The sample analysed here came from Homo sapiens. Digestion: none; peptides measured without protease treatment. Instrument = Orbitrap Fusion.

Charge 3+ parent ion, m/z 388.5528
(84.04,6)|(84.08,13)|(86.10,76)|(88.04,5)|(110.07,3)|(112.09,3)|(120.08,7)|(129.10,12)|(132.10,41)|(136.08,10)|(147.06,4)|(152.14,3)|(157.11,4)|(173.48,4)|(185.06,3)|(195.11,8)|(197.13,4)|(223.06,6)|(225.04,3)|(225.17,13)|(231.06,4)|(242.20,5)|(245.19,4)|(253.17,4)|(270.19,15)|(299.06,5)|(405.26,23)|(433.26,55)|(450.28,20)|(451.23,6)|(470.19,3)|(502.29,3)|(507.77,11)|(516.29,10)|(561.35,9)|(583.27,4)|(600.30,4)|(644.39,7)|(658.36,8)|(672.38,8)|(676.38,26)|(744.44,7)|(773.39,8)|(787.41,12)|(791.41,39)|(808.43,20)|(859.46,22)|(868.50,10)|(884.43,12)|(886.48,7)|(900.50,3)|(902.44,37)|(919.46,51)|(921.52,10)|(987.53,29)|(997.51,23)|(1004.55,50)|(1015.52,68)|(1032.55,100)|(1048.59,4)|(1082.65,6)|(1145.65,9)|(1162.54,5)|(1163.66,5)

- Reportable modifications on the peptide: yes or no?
  No, none to report.

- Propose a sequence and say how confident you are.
  * RLYKDDQLL - 99%

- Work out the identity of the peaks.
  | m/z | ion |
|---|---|
| 84.08 | immonium K-NH3 |
| 86.10 | immonium L/I |
| 88.04 | immonium D |
| 112.09 | immonium R-NH3 |
| 132.10 | y1 |
| 136.08 | immonium Y |
| 231.06 | internal DD |
| 242.20 | a2 |
| 245.19 | y2 |
| 253.17 | b2-NH3 |
| 270.19 | b2 |
| 405.26 | a3 |
| 433.26 | b3 |
| 451.23 | b7-H2O++ |
| 507.77 | b8-H2O++ |
| 561.35 | b4 |
| 658.36 | b5-H2O |
| 676.38 | b5 |
| 773.39 | b6-H2O |
| 791.41 | b6 |
| 902.44 | b7-NH3 |
| 919.46 | b7 |
| 1004.55 | a8 |
| 1015.52 | b8-NH3 |
| 1032.55 | b8 |

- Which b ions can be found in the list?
  b2, b3, b4, b5, b6, b7 and b8.

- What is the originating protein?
  Elongin-B (ELOB, Q15370), residues 43 to 51.

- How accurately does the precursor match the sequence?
  The calculated m/z comes out at 388.5522, for an error of +1.7 ppm.